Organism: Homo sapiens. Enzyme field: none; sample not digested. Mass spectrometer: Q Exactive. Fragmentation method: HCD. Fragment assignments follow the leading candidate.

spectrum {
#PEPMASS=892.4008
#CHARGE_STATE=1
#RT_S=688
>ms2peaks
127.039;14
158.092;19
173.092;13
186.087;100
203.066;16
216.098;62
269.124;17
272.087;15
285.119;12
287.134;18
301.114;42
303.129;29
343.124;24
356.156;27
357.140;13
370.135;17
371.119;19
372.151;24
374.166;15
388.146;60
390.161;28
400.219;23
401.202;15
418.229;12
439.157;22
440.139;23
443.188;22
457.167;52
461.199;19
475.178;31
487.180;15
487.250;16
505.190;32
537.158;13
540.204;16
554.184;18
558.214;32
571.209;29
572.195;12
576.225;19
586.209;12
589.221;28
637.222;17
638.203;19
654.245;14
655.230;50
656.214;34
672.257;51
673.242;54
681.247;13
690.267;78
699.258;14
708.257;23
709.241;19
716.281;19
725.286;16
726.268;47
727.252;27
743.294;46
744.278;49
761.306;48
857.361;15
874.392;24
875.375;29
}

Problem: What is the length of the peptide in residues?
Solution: Length: 9 residues.

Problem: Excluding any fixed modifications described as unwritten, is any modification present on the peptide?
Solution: None.

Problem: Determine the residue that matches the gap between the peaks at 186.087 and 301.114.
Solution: Gap of 115.027 observed, consistent with residue mass 115.027 for aspartate (D).

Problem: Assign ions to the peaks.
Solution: a2 (158.09), internal TA (173.09), b2 (186.09), internal DS (203.07), internal NT (216.10), internal NTA-18 (269.12), internal SNT-18 (285.12), internal NTA (287.13), b3 (301.11), internal SNT (303.13), b4-18 (370.14), b4-17 (371.12), internal SNTA (374.17), b4 (388.15), internal SSNT (390.16), y4-18 (400.22), y4-17 (401.20), y4 (418.23), b5-18 (457.17), b5 (475.18), y5-18 (487.25), b6-18 (571.21), b6-17 (572.20), b6 (589.22), b7-18 (672.26), b7-17 (673.24), b7 (690.27), b8-18 (743.29), b8-17 (744.28), b8 (761.31), parent-18 (874.39), parent-17 (875.38)

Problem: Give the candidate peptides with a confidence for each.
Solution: NADSSNTAL 0.99

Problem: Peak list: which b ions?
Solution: b2, b3, b4, b5, b6, b7 and b8.

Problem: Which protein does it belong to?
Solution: UDP-N-acetylglucosamine--peptide N-acetylglucosaminyltransferase 110 kDa subunit (OGT, O15294), residues 764 to 772.